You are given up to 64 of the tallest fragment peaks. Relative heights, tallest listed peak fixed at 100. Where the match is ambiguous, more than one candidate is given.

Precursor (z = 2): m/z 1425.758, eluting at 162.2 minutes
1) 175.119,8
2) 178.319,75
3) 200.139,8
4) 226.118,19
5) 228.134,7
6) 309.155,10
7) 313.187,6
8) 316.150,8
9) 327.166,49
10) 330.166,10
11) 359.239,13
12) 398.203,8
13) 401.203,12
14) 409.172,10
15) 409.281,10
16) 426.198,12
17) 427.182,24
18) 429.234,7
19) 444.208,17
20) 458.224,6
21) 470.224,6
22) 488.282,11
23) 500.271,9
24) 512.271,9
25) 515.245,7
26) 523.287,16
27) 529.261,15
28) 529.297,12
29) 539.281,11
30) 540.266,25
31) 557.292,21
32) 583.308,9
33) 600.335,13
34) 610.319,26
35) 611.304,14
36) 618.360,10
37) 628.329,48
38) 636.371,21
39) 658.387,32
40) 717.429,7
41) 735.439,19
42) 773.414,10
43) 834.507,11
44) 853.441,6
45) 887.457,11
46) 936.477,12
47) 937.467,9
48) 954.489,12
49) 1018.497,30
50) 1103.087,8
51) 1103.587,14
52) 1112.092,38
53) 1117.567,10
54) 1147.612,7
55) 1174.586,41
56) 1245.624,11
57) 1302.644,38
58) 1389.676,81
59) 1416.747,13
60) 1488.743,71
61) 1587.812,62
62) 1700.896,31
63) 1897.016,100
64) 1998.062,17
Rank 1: QVTDLAPQTPVLVVSGAGVMNDAVEALR 50% or QVTDLAPQTPVIVVSGAGVMNDAVEALR 50%
Leucine and isoleucine cannot be told apart here.
Measured neutral mass: 2849.501 Da
Fragment assignments, taking the likeliest candidate:
175.119	y1
200.139	a2
226.118	int(PQ)
228.134	b2
309.155	int(PQT-H2O)
316.150	int(VTD)
327.166	int(PQT)
330.166	int(TDL)
359.239	y3
398.203	int(APQT)
401.203	int(TDLA)
409.281	int(PVLV)
426.198	b4-H2O
427.182	b4-NH3
429.234	int(VTDL)
444.208	b4
488.282	y4
523.287	int(PQTPV)
529.297	a5
539.281	b5-H2O
540.266	b5-NH3
557.292	b5
600.335	a6
610.319	b6-H2O
611.304	b6-NH3
628.329	b6
636.371	int(PQTPVL)
658.387	y6
773.414	y7
853.441	b8
887.457	y8
936.477	b9-H2O
937.467	b9-NH3
954.489	b9
1018.497	y9
1103.087	y22-H2O^2+
1103.587	y22-NH3^2+
1112.092	y22^2+
1117.567	y10
1147.612	y23^2+
1174.586	y11
1245.624	y12
1302.644	y13
1389.676	y14
1416.747	precursor-H2O^2+
1488.743	y15
1587.812	y16
1700.896	y17
1897.016	y19
1998.062	y20

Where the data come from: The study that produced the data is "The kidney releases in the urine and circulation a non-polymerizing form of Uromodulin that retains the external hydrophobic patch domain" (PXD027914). Experimental condition: organism: Homo sapiens; method: Orbitrap Fusion Lumos, trypsin digest, EThcD. The protein sample was treated with trypsin for digestion. Fragmentation type: HCD.